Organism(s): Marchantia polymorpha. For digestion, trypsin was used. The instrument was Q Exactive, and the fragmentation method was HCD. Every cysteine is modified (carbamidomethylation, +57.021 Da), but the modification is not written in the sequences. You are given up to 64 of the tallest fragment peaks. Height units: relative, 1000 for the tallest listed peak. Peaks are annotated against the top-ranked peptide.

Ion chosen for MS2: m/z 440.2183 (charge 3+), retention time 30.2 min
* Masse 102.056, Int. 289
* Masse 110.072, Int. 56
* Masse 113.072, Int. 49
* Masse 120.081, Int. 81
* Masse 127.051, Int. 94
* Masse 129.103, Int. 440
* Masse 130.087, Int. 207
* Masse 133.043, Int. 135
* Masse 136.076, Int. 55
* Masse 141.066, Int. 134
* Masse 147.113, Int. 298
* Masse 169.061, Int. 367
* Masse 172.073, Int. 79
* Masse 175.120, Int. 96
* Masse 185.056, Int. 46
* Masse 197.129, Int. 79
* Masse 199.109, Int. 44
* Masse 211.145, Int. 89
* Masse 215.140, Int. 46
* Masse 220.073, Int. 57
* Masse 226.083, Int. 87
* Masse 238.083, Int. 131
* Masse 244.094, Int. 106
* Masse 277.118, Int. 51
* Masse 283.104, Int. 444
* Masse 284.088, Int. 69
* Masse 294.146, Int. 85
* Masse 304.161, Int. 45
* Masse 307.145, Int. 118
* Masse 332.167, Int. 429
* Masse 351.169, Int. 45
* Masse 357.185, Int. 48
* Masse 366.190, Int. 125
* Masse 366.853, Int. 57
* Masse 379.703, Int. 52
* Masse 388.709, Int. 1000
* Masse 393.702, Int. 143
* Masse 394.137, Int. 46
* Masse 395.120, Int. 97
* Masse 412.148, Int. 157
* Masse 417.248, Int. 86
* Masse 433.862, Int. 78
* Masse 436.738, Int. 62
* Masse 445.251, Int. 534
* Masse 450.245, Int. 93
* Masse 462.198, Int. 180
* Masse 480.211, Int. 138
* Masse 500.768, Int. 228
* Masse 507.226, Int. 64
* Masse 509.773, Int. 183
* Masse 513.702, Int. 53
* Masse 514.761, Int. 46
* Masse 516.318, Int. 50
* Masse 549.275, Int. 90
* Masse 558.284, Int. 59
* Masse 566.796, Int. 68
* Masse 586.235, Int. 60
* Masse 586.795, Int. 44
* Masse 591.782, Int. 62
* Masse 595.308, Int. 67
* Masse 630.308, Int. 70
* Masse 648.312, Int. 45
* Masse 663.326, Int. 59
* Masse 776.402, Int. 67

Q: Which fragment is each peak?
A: 147.113 y(1) | 307.145 y(2) | 507.226 y(4) | 663.326 y(5) | 332.167 y(5)^2 | 388.709 y(6)^2 | 445.251 y(7)^2 | 509.773 y(8)^2 | 566.796 y(9)^2 | 595.308 y(10)^2 | 129.103 y(1)-H2O | 130.087 y(1)-NH3 | 379.703 y(6)-H2O^2 | 436.738 y(7)-NH3^2 | 500.768 y(8)-H2O^2 | 558.284 y(9)-NH3^2 | 586.795 y(10)-NH3^2 | 169.061 b(2)-H2O | 283.104 b(3)-H2O | 284.088 b(3)-NH3 | 412.148 b(4)-H2O | 102.056 a(1) | 172.073 int. GN | 226.083 int. NE-H2O | 244.094 int. NE | 133.043 imm C(cam)

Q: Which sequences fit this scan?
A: EGNEIIREACK, probability 99%

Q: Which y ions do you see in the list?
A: y1, y2, y4, y5, y6, y7, y8, y9 and y10.

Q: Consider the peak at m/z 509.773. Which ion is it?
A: For m/z 509.773, the assignment is y(8)^2: the last 8 residues (EIIREACK), charge 2+.